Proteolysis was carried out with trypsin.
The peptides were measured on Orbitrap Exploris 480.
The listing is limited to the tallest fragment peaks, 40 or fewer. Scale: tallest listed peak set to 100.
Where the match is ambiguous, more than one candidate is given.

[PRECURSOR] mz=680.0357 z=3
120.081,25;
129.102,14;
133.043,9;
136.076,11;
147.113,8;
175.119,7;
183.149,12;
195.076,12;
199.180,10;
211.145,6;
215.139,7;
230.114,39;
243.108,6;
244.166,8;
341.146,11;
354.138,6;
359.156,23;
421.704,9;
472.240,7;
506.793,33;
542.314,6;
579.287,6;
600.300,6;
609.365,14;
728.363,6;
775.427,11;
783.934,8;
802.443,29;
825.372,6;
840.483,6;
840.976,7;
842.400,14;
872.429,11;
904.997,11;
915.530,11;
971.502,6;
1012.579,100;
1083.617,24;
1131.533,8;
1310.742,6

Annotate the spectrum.
  147.113 y1 +K
  802.443 y7
  915.530 y8 +L
  1012.579 y9 +P
  506.793 y9(2+)
  1083.617 y10 +A
  542.314 y10(2+)
  1310.742 y12 +NL
  783.934 y14(2+) +QQ
  840.483 y15(2+) +I
  904.997 y16(2+) +E
  230.114 b2 +TQ
  359.156 b3 +E
  472.240 b4 +I
  600.300 b5 +Q
  728.363 b6 +Q
  842.400 b7 +N
  129.102 y1-H2O
  775.427 y14-NH3(2+)
  341.146 b3-H2O
  825.372 b7-NH3
  183.149 internal PL-CO
  211.145 internal PL
  243.108 internal QN

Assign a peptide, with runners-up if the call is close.
#1 TQEIQQNLAPLGEELRAK	firm

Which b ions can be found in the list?
b2, b3, b4, b5, b6 and b7.

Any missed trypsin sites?
1 missed: after R16.